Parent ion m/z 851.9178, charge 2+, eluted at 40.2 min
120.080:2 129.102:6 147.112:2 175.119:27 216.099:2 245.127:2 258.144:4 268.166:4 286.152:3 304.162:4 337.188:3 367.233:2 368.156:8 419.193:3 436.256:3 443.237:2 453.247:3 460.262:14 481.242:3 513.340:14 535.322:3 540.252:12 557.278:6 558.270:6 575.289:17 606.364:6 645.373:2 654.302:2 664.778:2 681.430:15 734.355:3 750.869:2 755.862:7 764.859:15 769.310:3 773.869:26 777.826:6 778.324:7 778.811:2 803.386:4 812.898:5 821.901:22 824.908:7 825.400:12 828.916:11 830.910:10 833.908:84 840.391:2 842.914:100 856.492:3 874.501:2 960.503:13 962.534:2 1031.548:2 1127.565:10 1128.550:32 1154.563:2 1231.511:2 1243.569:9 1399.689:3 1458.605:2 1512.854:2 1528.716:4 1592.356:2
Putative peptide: SAVMSGNRPLDDRER [90%]
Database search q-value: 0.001; Precursor neutral mass: 1701.821 Da; Order taken from the database: S1-V3, M4-R8, P9-D11
Peak labels: 175.119 is y1, 258.144 is b3, 286.152 is y2-H2O, 304.162 is y2, 443.237 is y3-NH3, 460.262 is y3, 557.278 is y4-H2O, 558.270 is y4-NH3, 575.289 is y4, 755.862 is b14-H2O++, 764.859 is b14++, 803.386 is b8, 842.914 is prec-H2O++, 1128.550 is b11, 1243.569 is b12, 1399.689 is b13, 1528.716 is b14

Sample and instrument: Organisms in this study: Homo sapiens and Mus musculus. Proteolytic enzyme: trypsin. The data come from Q Exactive.